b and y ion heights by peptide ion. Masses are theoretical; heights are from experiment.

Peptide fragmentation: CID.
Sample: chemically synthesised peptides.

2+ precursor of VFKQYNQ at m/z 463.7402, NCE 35
147.076 9 y1+
247.144 32 b2+
261.119 17 y2+
375.239 5 b3+
390.706 6 b6++
414.206 8 y6++
424.183 7 y3+
503.298 3 b4+
552.241 6 y4+
666.361 16 b5+
680.336 100 y5+
780.404 25 b6+
827.405 17 y6+

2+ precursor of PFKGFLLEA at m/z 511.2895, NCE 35
215.626 5 b4++
219.098 9 y2+
245.128 8 b2+
332.182 10 y3+
345.702 2 b6++
373.223 9 b3+
402.244 13 b7++
430.245 4 b4+
445.266 5 y4+
466.766 100 b8++
577.313 9 b5+
649.356 2 y6+
690.397 26 b6+
777.451 22 y7+
803.481 65 b7+
924.519 9 y8+
932.524 3 b8+

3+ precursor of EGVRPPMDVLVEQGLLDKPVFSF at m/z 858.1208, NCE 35
253.118 4 y2+
400.187 10 y3+
441.711 1 b8++
491.245 2 b9++
547.787 5 b10++
596.308 19 y5+
597.321 12 b11++
661.842 5 b12++
724.403 18 y6+
725.872 15 b13++
739.898 6 y13++
754.382 24 b14++
767.387 8 b7+
796.440 16 y14++
810.924 25 b15++
839.430 27 y7+
845.974 11 y15++
867.466 18 b16++
924.980 30 b17++
952.514 12 y8+
969.008 2 y17++
981.482 2 b9+
989.027 34 b18++
1017.534 2 y18++
1037.554 4 b19++
1065.598 4 y9+
1087.088 100 b20++
1094.566 3 b10+
1122.619 3 y10+
1160.622 92 b21++
1193.635 5 b11+
1204.138 9 b22++
1322.677 2 b12+
1450.736 10 b13+
1733.925 1 b16+
1848.952 2 b17+

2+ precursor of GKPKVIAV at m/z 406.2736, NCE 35
186.124 36 b2+
189.123 5 y2+
313.715 3 y6++
347.734 8 b7++
510.340 4 b5+
623.424 8 b6+
626.424 100 y6+
694.461 10 b7+

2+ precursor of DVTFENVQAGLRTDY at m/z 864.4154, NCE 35
297.108 1 y2+
316.150 2 b3+
398.156 9 y3+
463.219 1 b4+
554.257 100 y4+
592.261 8 b5+
665.841 18 b12++
667.341 24 y5+
706.304 15 b6+
716.365 10 b13++
724.362 54 y6+
757.368 19 y13++
773.878 45 b14++
795.400 57 y7+
805.373 38 b7+
806.902 12 y14++
923.458 54 y8+
933.431 16 b8+
1004.468 27 b9+
1022.527 16 y9+
1061.490 9 b10+
1136.569 25 y10+
1174.574 60 b11+
1265.612 17 y11+
1330.675 36 b12+
1412.680 6 y12+
1431.723 5 b13+
1513.728 2 y13+

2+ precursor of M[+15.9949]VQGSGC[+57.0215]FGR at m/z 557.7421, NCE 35
175.119 2 y1+
232.140 11 y2+
247.111 26 b2+
298.634 2 y5++
375.170 42 b3+
379.209 16 y3+
432.191 6 b4+
434.690 17 y8++
484.224 6 y9++
519.223 12 b5+
539.240 25 y4+
576.245 2 b6+
596.261 32 y5+
683.293 21 y6+
736.275 5 b7+
740.314 100 y7+
868.373 99 y8+
883.344 6 b8+
940.365 3 b9+
967.441 4 y9+

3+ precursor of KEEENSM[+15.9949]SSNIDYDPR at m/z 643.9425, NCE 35
272.172 57 y2+
387.199 6 y3+
389.690 2 y6++
432.674 2 b7++
446.712 3 y7++
476.190 2 b8++
490.228 2 y8++
516.230 4 b4+
519.706 2 b9++
533.744 2 y9++
550.262 16 y4+
576.727 11 b10++
607.261 3 y10++
630.273 4 b5+
633.269 72 b11++
665.289 59 y5+
690.783 11 b12++
707.799 1 y12++
717.305 3 b6+
772.320 11 y13++
778.373 15 y6+
829.828 100 b14++
864.340 8 b7+
892.416 11 y7+
951.372 3 b8+
1038.404 4 b9+
1066.480 2 y9+
1152.447 5 b10+
1265.531 2 b11+

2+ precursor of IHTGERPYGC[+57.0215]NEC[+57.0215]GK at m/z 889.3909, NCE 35
251.150 8 b2+
352.198 10 b3+
364.165 34 y3+
493.208 8 y4+
494.187 4 y8++
538.262 10 b5+
607.250 10 y5+
620.763 2 y10++
643.291 2 b11++
685.285 2 y11++
694.363 38 b6+
707.812 22 b12++
713.796 6 y12++
764.319 100 y13++
767.281 8 y6+
787.827 14 b13++
791.416 4 b7+
816.338 68 b14++
824.303 50 y7+
832.849 78 y14++
954.479 22 b8+
987.366 2 y8+
1011.501 8 b9+
1084.419 38 y9+
1171.531 6 b10+
1240.520 22 y10+
1285.574 14 b11+
1369.562 4 y11+
1414.617 32 b12+
1426.584 24 y12+
1527.631 30 y13+

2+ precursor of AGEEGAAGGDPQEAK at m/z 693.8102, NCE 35
218.150 3 y2+
258.108 2 b3+
347.193 2 y3+
387.151 6 b4+
444.173 4 b5+
515.210 16 b6+
565.260 8 y12++
572.304 55 y5+
586.247 34 b7+
629.781 5 y13++
643.268 14 b8+
658.292 6 y14++
687.331 3 y6+
744.352 31 y7+
801.374 100 y8+
815.317 33 b10+
872.411 60 y9+
943.448 15 y10+
1000.469 22 y11+
1040.428 6 b12+
1129.512 3 y12+
1169.471 10 b13+
1240.508 9 b14+

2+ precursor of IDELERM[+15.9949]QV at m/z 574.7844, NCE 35
229.118 18 b2+
246.145 3 y2+
358.161 18 b3+
393.180 11 y3+
452.216 15 b7++
460.729 53 y7++
471.245 15 b4+
516.245 100 b8++
518.242 11 y8++
549.281 35 y4+
600.288 6 b5+
678.324 32 y5+
756.389 13 b6+
791.408 21 y6+
903.424 23 b7+
920.451 19 y7+
1031.483 3 b8+
1035.478 6 y8+

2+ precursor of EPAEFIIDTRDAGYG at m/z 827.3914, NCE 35
239.103 2 y2+
296.124 4 y3+
298.140 2 b3+
367.161 2 y4+
427.182 3 b4+
482.188 4 y5+
540.770 2 y10++
574.251 5 b5+
586.801 2 b10++
614.304 8 y11++
638.289 20 y6+
644.314 3 b11++
678.825 5 y12++
679.833 9 b12++
687.335 16 b6+
708.344 13 b13++
714.344 4 y13++
739.337 46 y7+
762.870 7 y14++
789.875 65 b14++
800.419 13 b7+
854.364 98 y8+
915.446 13 b8+
967.448 100 y9+
1016.494 3 b9+
1080.532 41 y10+
1172.595 6 b10+
1227.600 23 y11+
1287.622 3 b11+
1356.643 2 y12+
1358.659 8 b12+
1415.680 6 b13+
1427.680 1 y13+